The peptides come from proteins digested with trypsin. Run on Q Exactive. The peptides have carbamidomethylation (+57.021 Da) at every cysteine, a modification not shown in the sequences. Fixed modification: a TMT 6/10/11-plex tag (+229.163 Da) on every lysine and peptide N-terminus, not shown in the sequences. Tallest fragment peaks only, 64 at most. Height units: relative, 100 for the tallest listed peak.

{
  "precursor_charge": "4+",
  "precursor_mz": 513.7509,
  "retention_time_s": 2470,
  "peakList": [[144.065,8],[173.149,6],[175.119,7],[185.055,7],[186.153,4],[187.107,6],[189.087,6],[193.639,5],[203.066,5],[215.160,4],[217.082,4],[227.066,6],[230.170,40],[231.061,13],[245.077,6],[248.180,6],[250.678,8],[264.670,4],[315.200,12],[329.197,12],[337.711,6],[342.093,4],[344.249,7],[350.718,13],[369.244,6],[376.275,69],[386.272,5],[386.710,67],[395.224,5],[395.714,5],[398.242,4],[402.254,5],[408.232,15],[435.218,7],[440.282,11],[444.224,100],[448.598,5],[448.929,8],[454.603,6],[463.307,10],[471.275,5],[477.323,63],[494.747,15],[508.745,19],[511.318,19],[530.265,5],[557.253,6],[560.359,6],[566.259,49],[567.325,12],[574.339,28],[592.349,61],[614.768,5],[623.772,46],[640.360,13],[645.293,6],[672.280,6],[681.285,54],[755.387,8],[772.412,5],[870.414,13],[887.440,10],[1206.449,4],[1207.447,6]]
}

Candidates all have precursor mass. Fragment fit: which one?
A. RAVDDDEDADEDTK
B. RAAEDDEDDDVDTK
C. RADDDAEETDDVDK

Option B.

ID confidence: high
Peaks accounted for:
int. DT-CO 189.09
b(1)^2 193.64
int. DD-CO 203.07
int. DT 217.08
int. ED-H2O 227.07
cleaved tag 230.17
int. DD 231.06
int. ED 245.08
b(4)^2 329.20
y(1) 376.28
b(1) 386.27
b(5)^2 386.71
b(6)-H2O^2 435.22
b(2)-NH3 440.28
b(6)^2 444.22
y(2) 477.32
b(7)^2 508.75
b(3)-NH3 511.32
b(8)-H2O^2 557.25
b(8)^2 566.26
y(3)-H2O 574.34
y(3) 592.35
b(9)-H2O^2 614.77
b(9)^2 623.77
b(4)-NH3 640.36
b(10)-H2O^2 672.28
b(10)^2 681.29
b(5)-NH3 755.39
b(5) 772.41
b(6)-NH3 870.41
b(6) 887.44